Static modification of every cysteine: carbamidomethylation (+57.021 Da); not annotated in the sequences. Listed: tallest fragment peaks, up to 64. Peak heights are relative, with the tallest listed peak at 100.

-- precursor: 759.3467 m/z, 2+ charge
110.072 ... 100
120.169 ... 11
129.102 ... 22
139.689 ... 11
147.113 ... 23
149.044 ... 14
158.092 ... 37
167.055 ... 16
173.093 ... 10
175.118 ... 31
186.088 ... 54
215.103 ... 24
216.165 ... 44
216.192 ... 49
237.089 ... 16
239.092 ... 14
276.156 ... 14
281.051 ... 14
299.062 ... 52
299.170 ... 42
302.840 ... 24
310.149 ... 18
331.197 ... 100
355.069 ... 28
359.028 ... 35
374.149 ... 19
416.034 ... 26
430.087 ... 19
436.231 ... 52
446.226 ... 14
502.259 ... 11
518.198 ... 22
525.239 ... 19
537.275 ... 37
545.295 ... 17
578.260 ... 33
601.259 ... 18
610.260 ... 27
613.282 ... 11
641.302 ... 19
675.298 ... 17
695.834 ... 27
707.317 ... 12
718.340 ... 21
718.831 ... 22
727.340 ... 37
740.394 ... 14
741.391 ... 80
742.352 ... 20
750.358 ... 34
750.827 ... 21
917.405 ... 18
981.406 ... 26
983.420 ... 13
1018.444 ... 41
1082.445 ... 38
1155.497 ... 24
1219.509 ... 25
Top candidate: NAIHTYTQAGSHM(ox)A (high, 99%)
Modifications: oxidation on M13
Theoretical neutral mass: 1516.6729 Da
Precursor error: +3.9 ppm
Intensity explained: 42%
Bond coverage: 7 of 13
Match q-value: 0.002
Taxon: Mus musculus
Cleavage: one end was not made by the enzyme
Stretches of unproven order: N1-A2, Y6-A9, G10-S11, M13-A14
Ion assignments:
ion	m/z
Imm-H	110.072
b2	186.088
b4	436.231
b3	299.170
y10	1082.445
precursor-CH4SO++	727.340
b5	537.275
a2	158.092
y11-CH4SO++	578.260
y11++	610.260
y9	981.406
y11	1219.509
y5	518.198
precursor-NH3++	750.827
b12++	641.302
y6-CH4SO	525.239
y3	374.149
y11-H2O++	601.259
y3-CH4SO	310.149
y9-CH4SO	917.405
y2	237.089
y2-CH4SO	173.093

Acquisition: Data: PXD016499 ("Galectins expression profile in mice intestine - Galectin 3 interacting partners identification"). In terms of species, the sample is from Mus musculus. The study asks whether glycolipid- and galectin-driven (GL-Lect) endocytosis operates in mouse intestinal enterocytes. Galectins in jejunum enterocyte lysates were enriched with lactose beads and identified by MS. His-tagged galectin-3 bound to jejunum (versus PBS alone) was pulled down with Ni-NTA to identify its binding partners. Sample details: strain: C57BL/6; material: jejunum enterocytes. Protease: trypsin. Fragmentation: HCD.